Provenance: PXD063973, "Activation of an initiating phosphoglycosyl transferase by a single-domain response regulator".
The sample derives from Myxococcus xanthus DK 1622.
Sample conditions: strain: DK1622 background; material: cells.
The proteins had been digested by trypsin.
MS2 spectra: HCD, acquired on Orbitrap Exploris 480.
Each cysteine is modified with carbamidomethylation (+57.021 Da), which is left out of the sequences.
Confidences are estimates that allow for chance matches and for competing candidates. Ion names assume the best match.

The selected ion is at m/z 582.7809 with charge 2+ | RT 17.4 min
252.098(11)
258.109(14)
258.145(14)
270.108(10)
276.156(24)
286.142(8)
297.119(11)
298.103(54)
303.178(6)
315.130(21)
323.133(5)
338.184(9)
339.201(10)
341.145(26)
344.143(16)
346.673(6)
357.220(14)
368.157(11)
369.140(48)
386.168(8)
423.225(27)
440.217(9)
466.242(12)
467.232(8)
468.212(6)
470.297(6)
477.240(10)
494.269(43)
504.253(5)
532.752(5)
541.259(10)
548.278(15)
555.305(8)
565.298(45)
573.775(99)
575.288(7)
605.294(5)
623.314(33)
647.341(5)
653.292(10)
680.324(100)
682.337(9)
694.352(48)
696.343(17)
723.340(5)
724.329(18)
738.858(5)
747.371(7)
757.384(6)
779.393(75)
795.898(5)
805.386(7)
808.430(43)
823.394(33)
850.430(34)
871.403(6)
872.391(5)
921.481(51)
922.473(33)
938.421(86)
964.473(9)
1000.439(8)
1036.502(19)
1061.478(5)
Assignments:
y2+: 276.156
y3+: 423.225
y4+: 494.269
y5+: 565.298
y6+: 680.324
y7+: 779.393
y8+: 850.430
y10+: 1036.502
b3+: 315.130
b4+: 386.168
y2-H2O+: 258.145
y4-NH3+: 477.240
y5-NH3+: 548.278
b3-H2O+: 297.119
b3-NH3+: 298.103
b4-H2O+: 368.157
b4-NH3+: 369.140
b5-H2O+: 467.232
b5-NH3+: 468.212
b7-H2O+: 653.292
b8-H2O+: 724.329
b9-H2O+: 871.403
b10-H2O+: 1000.439
p-H2O++: 573.775
int DAA: 258.109
int AVD: 286.142
Peptide matches: {"QDAAVDAAFEK": "almost certain"}
Modifications: none; Molecular formula: C50H77N13O19; Monoisotopic mass: 1163.5459 Da; Precursor mass error: +1.2 ppm; Observed mass: 1163.547 Da; Residues the ladder does not order: D2-A3, E10-K11